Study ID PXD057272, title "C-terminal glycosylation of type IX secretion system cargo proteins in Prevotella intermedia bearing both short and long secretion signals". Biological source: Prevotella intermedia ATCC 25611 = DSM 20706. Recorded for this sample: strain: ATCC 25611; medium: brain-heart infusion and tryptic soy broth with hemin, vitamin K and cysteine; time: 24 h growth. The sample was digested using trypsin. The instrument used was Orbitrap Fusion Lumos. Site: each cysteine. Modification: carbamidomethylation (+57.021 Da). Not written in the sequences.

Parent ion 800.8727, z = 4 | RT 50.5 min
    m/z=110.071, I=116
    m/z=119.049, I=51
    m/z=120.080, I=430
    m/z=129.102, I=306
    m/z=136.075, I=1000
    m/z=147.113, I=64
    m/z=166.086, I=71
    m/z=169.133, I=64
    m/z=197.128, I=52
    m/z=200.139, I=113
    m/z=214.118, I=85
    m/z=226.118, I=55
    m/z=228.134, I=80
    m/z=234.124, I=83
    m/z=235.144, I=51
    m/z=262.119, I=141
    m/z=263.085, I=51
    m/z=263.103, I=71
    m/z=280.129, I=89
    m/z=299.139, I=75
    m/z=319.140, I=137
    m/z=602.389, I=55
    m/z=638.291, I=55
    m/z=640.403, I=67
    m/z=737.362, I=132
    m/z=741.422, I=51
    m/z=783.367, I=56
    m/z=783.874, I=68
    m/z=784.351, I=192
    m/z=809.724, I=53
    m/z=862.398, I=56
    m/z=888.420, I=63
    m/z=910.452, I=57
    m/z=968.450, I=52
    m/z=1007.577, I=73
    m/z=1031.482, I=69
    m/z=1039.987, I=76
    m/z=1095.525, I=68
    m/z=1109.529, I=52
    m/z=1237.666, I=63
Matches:
1. EDKADKDAHVWGVNLDGNNVNFGVYYNF, probability 60%
Precursor neutral mass: 3199.462 Da
Marked peaks:
* 110.07 = immonium H
* 120.08 = immonium F
* 136.08 = immonium Y
* 166.09 = y1+
* 200.14 = int(KA)
* 214.12 = int(VN)
* 228.13 = int(NL)
* 262.12 = y2-H2O+
* 263.10 = y2-NH3+
* 280.13 = y2+
* 319.14 = int(NFG)
* 783.37 = b14++
* 783.87 = b14++ iso1
* 784.35 = b7-H2O+
* 888.42 = b16-H2O++
* 1031.48 = b19-NH3++
* 1039.99 = b19++
* 1109.53 = b10+
Likely also present: EKVVIAPASAPVTEYELIIAGTK, 3+, precursor 800.45. Ions: y1+ 147.11, y6+ 602.39, b6+ 640.40, y9+ 1007.58, y11+ 1237.67